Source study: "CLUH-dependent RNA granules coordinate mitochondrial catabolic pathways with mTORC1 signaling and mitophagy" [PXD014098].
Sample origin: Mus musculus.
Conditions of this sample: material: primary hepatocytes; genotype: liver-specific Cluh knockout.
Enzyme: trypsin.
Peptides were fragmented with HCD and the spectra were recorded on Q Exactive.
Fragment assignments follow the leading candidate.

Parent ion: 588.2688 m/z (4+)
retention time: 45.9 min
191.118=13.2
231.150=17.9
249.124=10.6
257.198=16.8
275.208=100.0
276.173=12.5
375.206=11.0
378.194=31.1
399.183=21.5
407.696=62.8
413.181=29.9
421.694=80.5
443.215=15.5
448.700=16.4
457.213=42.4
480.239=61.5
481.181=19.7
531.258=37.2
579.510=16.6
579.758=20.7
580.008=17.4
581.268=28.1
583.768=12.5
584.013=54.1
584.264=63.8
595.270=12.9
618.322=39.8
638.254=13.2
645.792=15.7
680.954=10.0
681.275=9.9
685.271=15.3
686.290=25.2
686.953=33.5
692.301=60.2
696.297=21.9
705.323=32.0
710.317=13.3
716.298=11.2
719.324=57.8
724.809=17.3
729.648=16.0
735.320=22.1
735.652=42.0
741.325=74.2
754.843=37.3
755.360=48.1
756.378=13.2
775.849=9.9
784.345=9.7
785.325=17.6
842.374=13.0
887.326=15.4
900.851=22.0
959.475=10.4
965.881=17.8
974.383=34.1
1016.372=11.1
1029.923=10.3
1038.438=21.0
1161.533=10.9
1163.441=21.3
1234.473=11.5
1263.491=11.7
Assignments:
- y2, 275.21
- y5, 618.32
- y6^2, 378.19
- y8, 959.48
- y8^2, 480.24
- y10, 1161.53
- y10^2, 581.27
- y11^2, 645.79
- y12^2, 719.32
- y13^2, 754.84
- y18^3, 692.30
- y19^3, 741.33
- b2, 276.17
- b6, 705.32
- b7, 842.37
- b7^2, 421.69
- b8^2, 457.21
- b10^2, 595.27
- b12^2, 696.30
- b13^2, 724.81
- b18^2, 1038.44
- b19^3, 735.32
- y2-H2O, 257.20
- y7-NH3^2, 443.22
- y12-H2O^2, 710.32
- b7-NH3^2, 413.18
- b8-NH3^2, 448.70
- b13-NH3^2, 716.30
- b18-NH3^2, 1029.92
- p-H2O^4, 583.77
- p-NH3^4, 584.01
- int(HNND), 481.18
- p-NH3^4 iso1, 584.26
- b19^3 iso1, 735.65
Proposed sequence: KFGEENHAFESDGFHNNDKK
Reliability: confident
Modifications: none
Chemical formula: C102H144N30O35
Calculated mass: 2349.0410 Da
Share of listed intensity explained: 65%
Bonds covered: 13 of 19
Organism: Mus musculus